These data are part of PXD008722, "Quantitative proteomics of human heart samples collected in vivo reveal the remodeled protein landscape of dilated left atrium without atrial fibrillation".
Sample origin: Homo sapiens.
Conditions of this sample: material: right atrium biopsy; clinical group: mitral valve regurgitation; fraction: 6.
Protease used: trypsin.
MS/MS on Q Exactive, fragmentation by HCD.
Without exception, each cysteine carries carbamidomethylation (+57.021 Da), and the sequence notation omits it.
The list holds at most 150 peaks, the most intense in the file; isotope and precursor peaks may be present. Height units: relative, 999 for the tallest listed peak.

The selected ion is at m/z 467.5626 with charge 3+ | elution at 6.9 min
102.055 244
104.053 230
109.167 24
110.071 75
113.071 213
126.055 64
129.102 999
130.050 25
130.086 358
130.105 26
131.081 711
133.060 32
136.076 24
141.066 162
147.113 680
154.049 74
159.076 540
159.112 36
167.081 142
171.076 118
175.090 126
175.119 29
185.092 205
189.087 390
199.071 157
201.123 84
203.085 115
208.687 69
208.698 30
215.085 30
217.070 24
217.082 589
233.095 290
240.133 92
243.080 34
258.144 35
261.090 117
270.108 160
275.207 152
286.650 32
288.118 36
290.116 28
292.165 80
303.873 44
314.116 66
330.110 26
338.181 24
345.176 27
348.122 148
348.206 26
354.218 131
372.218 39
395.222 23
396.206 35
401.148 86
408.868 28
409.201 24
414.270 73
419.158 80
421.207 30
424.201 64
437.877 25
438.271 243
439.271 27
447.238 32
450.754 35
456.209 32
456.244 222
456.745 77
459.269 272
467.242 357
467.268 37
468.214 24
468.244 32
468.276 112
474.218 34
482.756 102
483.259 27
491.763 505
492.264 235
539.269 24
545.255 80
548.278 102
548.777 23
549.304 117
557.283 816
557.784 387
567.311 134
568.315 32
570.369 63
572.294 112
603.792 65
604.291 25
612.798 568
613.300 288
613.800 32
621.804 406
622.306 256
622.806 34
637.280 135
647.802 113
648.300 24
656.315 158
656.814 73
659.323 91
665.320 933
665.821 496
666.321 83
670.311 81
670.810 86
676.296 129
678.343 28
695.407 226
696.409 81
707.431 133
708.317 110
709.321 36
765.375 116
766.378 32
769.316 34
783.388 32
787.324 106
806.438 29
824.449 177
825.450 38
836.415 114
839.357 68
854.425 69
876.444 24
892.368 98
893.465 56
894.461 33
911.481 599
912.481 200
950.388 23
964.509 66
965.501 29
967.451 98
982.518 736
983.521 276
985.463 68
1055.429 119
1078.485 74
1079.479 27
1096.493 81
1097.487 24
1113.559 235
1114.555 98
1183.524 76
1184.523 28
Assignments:
147.11  y_1 +K
275.21  y_2 +K
438.27  y_3 +Y
567.31  y_4 +E
695.41  y_5 +K
348.21  y_5++
824.45  y_6 +E
911.48  y_7 +S
456.24  y_7++
982.52  y_8 +A
491.76  y_8++
1113.56  y_9 +M
557.28  y_9++
621.80  y_10++ +E
665.32  y_11++ +S
159.08  b_2 +AS
288.12  b_3 +E
419.16  b_4 +M
129.10  y_1-H2O
130.09  y_1-NH3
549.30  y_4-H2O
806.44  y_6-H2O
893.47  y_7-H2O
447.24  y_7-H2O++
964.51  y_8-H2O
482.76  y_8-H2O++
548.28  y_9-H2O++
612.80  y_10-H2O++
656.32  y_11-H2O++
141.07  b_2-H2O
270.11  b_3-H2O
401.15  b_4-H2O
131.08  a_2
175.09  internal MA-CO
189.09  internal SE-CO
199.07  internal SE-H2O
203.09  internal MA
217.08  internal SE
233.10  internal EM-CO
240.13  internal EK-H2O
243.08  internal EM-H2O
258.14  internal EK
261.09  internal EM
290.12  internal MAS
292.17  internal YK
330.11  internal SEM-H2O
345.18  internal SEK
348.12  internal SEM
421.21  internal KEY
474.22  internal SEKE
102.06  imm(E)
104.05  imm(M)
136.08  imm(Y)
130.11  y_1-H2O isotope
439.27  y_3 isotope
456.75  y_7++ isotope
483.26  y_8-H2O++ isotope
492.26  y_8++ isotope
548.78  y_9-H2O++ isotope
557.78  y_9++ isotope
568.32  y_4 isotope
613.30  y_10-H2O++ isotope
613.80  y_10-H2O++ 2nd isotope
622.31  y_10++ isotope
622.81  y_10++ 2nd isotope
656.81  y_11-H2O++ isotope
665.82  y_11++ isotope
666.32  y_11++ 2nd isotope
696.41  y_5 isotope
825.45  y_6 isotope
894.46  y_7-H2O isotope
912.48  y_7 isotope
983.52  y_8 isotope
1114.56  y_9 isotope
Sequence: ASEMASEKEYKK
Confidence: very high
PTMs: none
Calculated monoisotopic mass: 1399.6653 Da
Share of listed intensity explained: 75%
Cleavages seen: 11 of 11
Protein: Nebulette (NEBL, O76041)
Location: 440-451